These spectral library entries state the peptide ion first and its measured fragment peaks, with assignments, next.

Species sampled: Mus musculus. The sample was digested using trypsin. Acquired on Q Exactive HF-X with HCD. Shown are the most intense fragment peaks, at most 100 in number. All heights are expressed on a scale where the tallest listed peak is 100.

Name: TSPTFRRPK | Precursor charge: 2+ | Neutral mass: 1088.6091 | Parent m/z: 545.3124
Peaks
81.949  1.3
84.044  1.4
84.081  8.9 = immonium K-NH3
86.097  1.8
87.055  1.8
102.055  3.1
110.072  2.2
115.087  1.1
116.071  2.0
117.066  2.5
120.081  3.5 = immonium F
127.051  3.2
129.103  14.5 = y1-H2O
130.050  1.7
130.087  2.8 = y1-NH3
130.167  1.2
138.347  1.1
141.066  1.2
143.082  1.7
145.061  6.6
147.113  6.2 = y1
161.092  10.1 = a2
167.082  1.6
169.060  1.2
175.119  2.4
183.150  1.5
185.092  2.8
189.087  8.7 = b2
197.055  6.3
199.108  1.8
209.093  1.7
213.087  3.2
214.083  2.5
216.133  1.3
217.298  6.2
226.119  3.9
226.156  1.4 = y2-H2O
231.097  3.5
244.166  5.1 = y2
256.092  7.0
261.157  3.1
271.065  1.4
274.104  2.8
286.139  2.3 = b3
304.176  1.4
325.112  1.5
330.130  2.4
357.140  3.2
357.693  10.8
375.153  3.9
378.712  4.7
387.224  4.4
388.218  13.6
400.266  2.0 = y3
408.222  1.5
409.738  3.3
423.732  10.6 = b7++
430.260  2.8
433.754  2.0
434.247  4.2
442.759  27.0 = y7-NH3++
450.250  1.4
451.272  13.1 = y7++
459.251  8.2
466.259  2.1
472.261  4.0 = b8++
481.265  100.0
486.274  4.1 = y8-NH3++
489.267  1.9
494.790  3.1 = y8++
505.781  2.9
508.763  4.0
514.294  5.0
521.780  1.6
522.265  3.2
522.767  3.3
523.302  25.3
527.790  3.3
528.279  1.9
528.770  1.5
530.308  5.1
530.775  16.7
535.768  5.7
536.313  15.3 = parent-H2O++
536.802  33.9 = parent-NH3++
551.293  5.2
561.302  1.3
617.327  4.0
618.316  1.5
696.381  1.5
714.378  17.0
756.418  1.4
815.422  1.5
884.518  5.6 = y7-NH3
901.541  1.3 = y7
938.440  1.2
Est. probability: 99%

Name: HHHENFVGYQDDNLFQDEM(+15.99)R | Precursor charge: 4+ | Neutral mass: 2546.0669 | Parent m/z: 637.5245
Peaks
183.149  9.7
201.122  4.1
203.102  6.9
211.144  9.3
217.119  4.8
230.150  6.9
231.096  7.0
272.161  5.2
275.125  4.8 = b2
328.139  5.4 = b5++
374.209  12.9
387.674  6.8
401.672  11.5 = b6++
431.271  6.8
437.206  5.4
451.203  9.3 = y3
473.274  4.5
474.783  4.2
479.716  11.0 = b8++
487.292  3.8
494.748  4.0
502.225  7.2 = y4-CH4SO
502.307  28.6
547.250  5.6
561.249  7.1 = b9++
566.221  10.1 = y4
569.755  3.6
579.853  43.0
590.331  3.8
594.581  6.6
594.835  10.3
598.365  11.0
600.314  3.6
600.815  4.1
609.312  3.7
615.396  26.9
620.304  3.7
625.280  7.4 = b10++
628.338  3.9
630.281  15.4 = y5-CH4SO
632.604  7.2
632.861  10.3
633.111  9.8
633.354  4.4
666.735  8.0
667.393  4.2
677.255  4.3 = y5-NH3
682.787  4.6 = b11++
686.429  49.7
694.277  24.1 = y5
694.416  9.3
695.290  5.5
715.748  15.1
729.940  10.8
737.423  5.1
737.761  7.5
740.303  8.2 = b12++
749.750  5.8
753.098  4.2
758.761  14.8
759.094  22.9
763.409  6.1
769.417  5.3
771.114  29.8
777.345  19.0 = y6-CH4SO
778.101  4.1
779.472  3.7
781.438  3.7
785.499  29.0
786.765  12.4
788.812  3.8 = b13-NH3++
792.445  100.0
796.420  3.9
797.325  14.3 = b13++
802.330  6.7 = b6
818.380  4.9
820.457  4.0
825.465  4.8
841.348  23.4 = y6
853.864  5.1 = b14++
890.434  4.0 = y7-CH4SO
901.405  12.1 = b7
917.449  11.5
948.562  31.5
950.554  4.6
958.426  7.2 = b8
987.524  4.4
988.488  19.1
1030.610  5.6
1061.660  8.1
1071.513  4.7
1089.535  19.4
1091.529  5.2
1106.549  4.5
1121.493  7.3 = b9
1122.476  3.8
1153.632  11.3
1158.699  56.6
1217.628  19.8
1219.615  4.5
Est. probability: 99%

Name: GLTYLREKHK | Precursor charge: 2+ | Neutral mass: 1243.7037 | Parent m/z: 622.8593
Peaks
101.108  3.0 = immonium K
102.055  3.3 = immonium E
110.072  32.2 = immonium H
129.102  86.9 = y1-H2O
130.086  15.6 = y1-NH3
136.076  3.2 = immonium Y
138.065  5.2
143.118  23.3 = a2
147.112  24.7 = y1
155.081  2.8
156.077  13.3
165.137  2.4
171.112  11.4 = b2
173.092  4.1
173.127  2.5
175.119  3.2
185.127  2.5
186.124  7.4
199.070  2.5
201.122  3.9
209.092  5.8
218.150  2.0
223.156  6.1
226.117  12.4
226.154  4.9
228.135  2.8
231.124  11.0
237.122  2.7
240.133  3.2
244.754  2.5
251.151  18.1
254.150  4.1 = b3-H2O
260.198  7.2
266.161  19.4 = y2-H2O
269.160  4.2
272.161  8.0 = b3
276.155  2.9
279.146  2.6
283.144  3.2
283.175  10.1
284.172  26.3 = y2
346.225  2.4
364.234  100.0
379.245  2.2
392.228  4.3
394.205  3.2
397.255  41.5
410.767  4.5
412.216  5.2
412.270  3.4 = y3
449.323  9.2
470.084  2.4
473.761  2.4
477.317  37.2
492.328  4.1
510.339  7.4
527.243  7.1
527.812  3.6
528.797  3.5 = y8-H2O++
535.811  8.9
537.805  8.6 = y8++
540.801  46.6 = b9-H2O++
549.806  9.0 = b9++
558.812  20.4
591.317  5.4
602.293  2.5
605.414  3.4
605.837  3.6
613.853  29.2 = parent-H2O++
616.303  3.0
616.625  3.6
638.373  2.6
697.415  4.3 = y5
704.401  3.9 = b6
770.379  2.8
809.387  3.7
810.490  7.6 = y6
826.396  5.8
833.443  7.4 = b7
848.489  2.7
850.471  9.6
961.335  2.9
961.544  38.0 = b8
973.551  4.8 = y7
1070.588  3.9
1074.593  7.7 = y8
1098.597  7.4 = b9
1116.611  5.8
1117.599  4.8
Est. probability: 99%

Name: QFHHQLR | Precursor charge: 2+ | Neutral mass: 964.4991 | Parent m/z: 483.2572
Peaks
70.066  5.4
72.082  2.9
84.045  3.7 = immonium Q-NH3
84.081  8.4
86.097  6.3 = immonium L/I
101.071  6.0 = a1
110.072  78.9 = immonium H
112.087  2.8 = immonium R-NH3
113.071  4.4
115.087  3.6
116.071  2.7
120.081  6.3 = immonium F
129.103  10.1
147.113  2.5
158.091  4.7 = y1-NH3
162.334  1.9
167.497  2.1
175.119  39.6 = y1
185.165  3.6
186.092  2.5
203.117  3.1
217.919  9.7
230.129  43.1
231.112  19.2
247.131  4.7 = internal HH-CO
248.139  20.6 = a2
258.098  2.9
258.124  35.3 = b2-H2O
259.106  2.4 = b2-NH3
259.645  2.3
266.124  7.0 = internal HQ
275.124  7.3 = internal HH
276.134  2.7 = b2
277.164  20.9 = y4++
285.134  6.1 = internal FH
288.203  15.6 = y2
328.174  6.9
331.142  2.7 = b5-NH3++
345.694  75.1 = y5++
350.158  2.7
350.684  3.4
352.175  4.5
368.173  16.9
373.145  3.4
373.691  2.6
377.169  3.4
378.156  3.2
384.555  2.3
391.231  2.2
395.184  11.3 = b3-H2O
396.168  25.8 = b3-NH3
398.245  2.7
399.236  3.4 = y3-NH3
401.708  3.7
410.374  3.2
413.192  7.8 = b3
416.202  2.6
416.262  41.4 = y3
419.227  8.4 = y6++
424.217  5.9
465.247  13.2
465.743  18.0
466.237  13.5
474.253  78.7 = parent-H2O++
474.747  100.0 = parent-NH3++
475.175  3.3
505.232  10.2
518.288  3.0
533.222  6.6 = b4-NH3
536.295  4.2 = y4-NH3
550.261  2.7
553.322  96.0 = y4
661.280  3.0 = b5-NH3
690.378  36.9 = y5
752.370  2.8
773.393  2.3
833.802  2.2
Est. probability: 99%

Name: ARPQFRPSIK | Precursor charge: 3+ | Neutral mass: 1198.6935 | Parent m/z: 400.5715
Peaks
84.081  40.8 = immonium K-NH3
86.097  21.5 = immonium L/I
101.071  2.5 = immonium Q
104.053  4.0
110.072  1.8
112.087  2.6 = immonium R-NH3
113.071  1.9
115.087  3.2
117.067  2.5
120.081  8.7 = immonium F
129.067  2.3
129.102  55.4 = y1-H2O
129.113  3.0 = immonium R
130.086  45.2 = y1-NH3
136.076  13.5
143.118  3.6
145.061  2.0
147.113  35.1 = y1
157.134  3.1
165.853  1.6
169.098  2.4
172.117  1.9
173.130  1.7
175.119  6.3
186.125  1.8
187.144  4.7
198.124  2.1
207.113  2.4
211.119  18.9 = b2-NH3
217.137  6.9
217.292  3.5
217.317  5.8
226.118  2.1
228.146  12.2 = b2
240.097  2.7
244.166  5.6
273.178  2.0
319.112  2.0
332.639  3.4
335.701  2.9
340.206  1.6
341.206  12.4
341.645  3.2
342.224  3.4
343.575  2.1
347.646  6.8
362.205  2.6
370.200  2.9 = b6-NH3++
378.717  16.9 = b6++
391.696  2.5
391.748  2.2
394.898  3.6 = parent-NH3+++
411.076  2.8
418.995  11.3
427.244  4.2 = b7++
444.287  3.1 = y4
447.163  2.4
448.761  3.4
453.255  2.5 = b4
455.755  3.0
456.258  3.3
456.761  23.8
461.755  16.4 = b8-H2O++
465.172  2.1
470.759  63.8 = b8++
479.273  2.7
479.768  4.4
486.785  5.9 = y8++
493.210  4.3
498.297  6.5
504.300  4.0
504.788  3.2
513.304  100.0
518.294  1.8 = b9-H2O++
527.302  15.6 = b9++
533.794  3.5
535.817  9.7
536.218  4.2
536.311  8.4
549.763  2.5
555.280  3.7
557.341  3.1
561.297  3.4
573.341  2.1
584.348  6.6
681.401  3.7
687.362  2.0
713.291  2.7
739.402  2.4 = b6-NH3
798.457  5.7
Est. probability: 98%